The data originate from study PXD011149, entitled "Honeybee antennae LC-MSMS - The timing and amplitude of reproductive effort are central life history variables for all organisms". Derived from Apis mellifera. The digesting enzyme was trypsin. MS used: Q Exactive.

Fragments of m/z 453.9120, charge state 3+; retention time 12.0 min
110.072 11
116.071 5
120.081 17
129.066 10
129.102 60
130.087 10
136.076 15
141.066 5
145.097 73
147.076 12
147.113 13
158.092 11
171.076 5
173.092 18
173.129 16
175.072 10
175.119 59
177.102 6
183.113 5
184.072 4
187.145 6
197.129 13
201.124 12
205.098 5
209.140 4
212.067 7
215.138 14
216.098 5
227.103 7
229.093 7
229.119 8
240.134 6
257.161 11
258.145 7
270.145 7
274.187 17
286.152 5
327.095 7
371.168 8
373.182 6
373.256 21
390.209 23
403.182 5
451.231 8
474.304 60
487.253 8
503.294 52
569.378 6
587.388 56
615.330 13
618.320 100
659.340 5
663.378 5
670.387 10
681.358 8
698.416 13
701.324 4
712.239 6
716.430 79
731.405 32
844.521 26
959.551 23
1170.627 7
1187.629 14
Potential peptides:
1. TANNDKELTVVR (prob. 0.99)
Theoretical neutral mass: 1358.7154 Da
Explained intensity: 52%
Backbone bonds with an ion: 9 of 11
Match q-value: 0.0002
Peak labels: 175.119 [y1], 274.187 [y2], 373.256 [y3], 474.304 [y4], 587.388 [y5], 716.430 [y6], 844.521 [y7], 959.551 [y8], 1187.629 [y10], 173.092 [b2], 158.092 [y1-NH3], 257.161 [y2-NH3], 569.378 [y5-H2O], 698.416 [y6-H2O], 145.097 [a2], 173.129 [int TV-CO], 183.113 [int TV-H2O], 187.145 [int LT-CO], 197.129 [int LT-H2O], 201.124 [int TV], 215.138 [int LT], 229.093 [int NN], 240.134 [int KE-H2O], 258.145 [int KE]